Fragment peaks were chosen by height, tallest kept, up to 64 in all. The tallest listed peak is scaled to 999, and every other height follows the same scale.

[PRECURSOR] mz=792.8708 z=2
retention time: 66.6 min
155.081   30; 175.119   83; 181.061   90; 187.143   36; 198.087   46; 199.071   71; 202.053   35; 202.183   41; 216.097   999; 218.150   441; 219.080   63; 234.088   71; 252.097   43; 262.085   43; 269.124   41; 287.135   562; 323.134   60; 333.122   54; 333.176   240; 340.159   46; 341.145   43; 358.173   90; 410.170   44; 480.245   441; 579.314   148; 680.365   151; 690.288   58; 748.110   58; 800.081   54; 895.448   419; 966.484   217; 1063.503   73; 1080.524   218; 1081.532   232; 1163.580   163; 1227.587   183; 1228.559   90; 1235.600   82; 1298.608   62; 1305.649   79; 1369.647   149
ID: SQAAM(ox)NATNTVFDAK
Confidence: very high, 99%
Modified residues: oxidation on M5; Formula: C65H105N19O25S; Theoretical neutral mass: 1583.7250 Da; Precursor mass error: +1.3 ppm; Explained intensity: 81%; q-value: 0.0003; Precursor neutral mass: 1583.727 Da
Peak annotations:
y2	218.150
y3	333.176
y4	480.245
y5	579.314
y6	680.365
y8	895.448
y9	966.484
y10	1080.524
y12	1298.608
y13	1369.647
b2	216.097
b3	287.135
b4	358.173
b7	690.288
y10-NH3	1063.503
y13-CH4SO	1305.649
b2-H2O	198.087
b2-NH3	199.071
b3-H2O	269.124
b4-H2O	340.159
b4-NH3	341.145
int. AM(ox)	219.080
int. M(ox)N	262.085
int. AM(ox)N	333.122
y10 M+1	1081.532

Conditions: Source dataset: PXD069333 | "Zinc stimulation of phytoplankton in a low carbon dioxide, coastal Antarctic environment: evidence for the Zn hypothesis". Shipboard incubation experiments with natural coastal Antarctic phytoplankton communities tested whether zinc, iron and vitamin B12 limit growth. Seawater was amended with iron, zinc, B12, combinations, or the iron chelator desferrioxamine B, and the biomass was analysed by metaproteomics to detect zinc and iron stress proteins. Experimental condition: organism: marine phytoplankton community (marine metagenome); material: seawater particulate biomass on GFF filter; setting: coastal Antarctic surface ocean, shipboard incubation; treatment: unamended control. Digestion was done with trypsin. Measured on Orbitrap Fusion.